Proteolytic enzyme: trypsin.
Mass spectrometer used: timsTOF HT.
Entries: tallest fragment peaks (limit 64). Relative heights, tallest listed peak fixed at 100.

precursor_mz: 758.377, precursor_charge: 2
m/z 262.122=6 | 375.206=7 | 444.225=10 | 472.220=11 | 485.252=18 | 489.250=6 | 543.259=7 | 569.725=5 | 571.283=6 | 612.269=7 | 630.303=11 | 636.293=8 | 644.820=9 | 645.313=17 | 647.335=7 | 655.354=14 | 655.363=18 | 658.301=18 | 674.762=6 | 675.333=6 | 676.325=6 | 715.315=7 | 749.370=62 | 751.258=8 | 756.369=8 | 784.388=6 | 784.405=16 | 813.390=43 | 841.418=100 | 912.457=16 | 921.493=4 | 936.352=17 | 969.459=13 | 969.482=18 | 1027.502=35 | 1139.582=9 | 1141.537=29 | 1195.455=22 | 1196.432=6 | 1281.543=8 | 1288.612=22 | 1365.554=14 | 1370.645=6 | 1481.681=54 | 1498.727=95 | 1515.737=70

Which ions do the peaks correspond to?
485.252 (y3 +FYR); 655.354 (y5 +GI); 784.405 (y6 +E); 841.418 (y7 +G); 1027.502 (y8 +W); 1141.537 (y9 +N); 571.283 (y9++); 1288.612 (y10 +F); 644.820 (y10++); 375.206 (b3 +QVF); 489.250 (b4 +N); 675.333 (b5 +W); 636.293 (y10-NH3++); 1370.645 (y11-NH3); 472.220 (b4-NH3); 658.301 (b5-NH3); 715.315 (b6-NH3); 647.335 (a5); 749.370 (precursor-H2O++); 1515.737 (precursor); 262.122 (internal-FN)

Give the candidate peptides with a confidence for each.
QVFNWGEGIFYR
Certainty: high
Close rivals: QVFNWGEGLFYR (very low)
Leucine and isoleucine cannot be told apart here.

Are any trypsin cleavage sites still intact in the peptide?
None were missed.

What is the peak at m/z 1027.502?
Ion: y8. m/z: 1027.502. Corresponds to the last 8 residues (WGEGIFYR), charge 1+.

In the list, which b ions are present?
b3, b4 and b5.